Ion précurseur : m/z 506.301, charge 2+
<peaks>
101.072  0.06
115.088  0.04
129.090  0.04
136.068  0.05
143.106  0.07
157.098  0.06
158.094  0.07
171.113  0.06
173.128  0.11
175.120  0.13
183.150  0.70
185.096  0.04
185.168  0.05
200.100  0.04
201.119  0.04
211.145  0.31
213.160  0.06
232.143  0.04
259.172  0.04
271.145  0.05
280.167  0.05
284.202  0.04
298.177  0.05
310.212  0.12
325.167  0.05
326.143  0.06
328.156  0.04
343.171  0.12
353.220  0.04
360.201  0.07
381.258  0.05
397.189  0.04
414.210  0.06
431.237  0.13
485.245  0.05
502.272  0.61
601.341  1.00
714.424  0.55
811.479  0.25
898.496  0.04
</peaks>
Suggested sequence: LSPLVAAQGR, 0.99
Modifications: none | Share of listed intensity explained: 85% | Backbone bonds with an ion: 9 of 9 | Protein's organism: Corynebacterium glutamicum | Precursor neutral mass: 1010.587 Da | Residues whose order the peaks leave open: none
Ions assigned: 101.072 = Imm-Q, 158.094 = y_1-NH3, 171.113 = int. VA, 173.128 = a_2, 175.120 = y_1, 183.150 = int. PL-CO, 201.119 = b_2, 211.145 = int. PL, 213.160 = int. LV, 232.143 = y_2, 280.167 = b_3-H2O, 298.177 = b_3, 310.212 = int. PLV, 343.171 = y_3-NH3, 360.201 = y_3, 414.210 = y_4-NH3, 431.237 = y_4, 485.245 = y_5-NH3, 502.272 = y_5, 601.341 = y_6, 714.424 = y_7, 811.479 = y_8, 898.496 = y_9

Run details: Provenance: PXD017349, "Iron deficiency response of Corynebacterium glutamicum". Origin (species): Corynebacterium glutamicum ATCC 13032. Sample conditions: strain: ATCC 13032; genotype: wild type; material: cells; medium: glucose minimal medium; time: late exponential phase; treatment: regular iron; dose: 36 µM iron. The peptides result from digestion with trypsin. Spectrometer: TripleTOF 6600.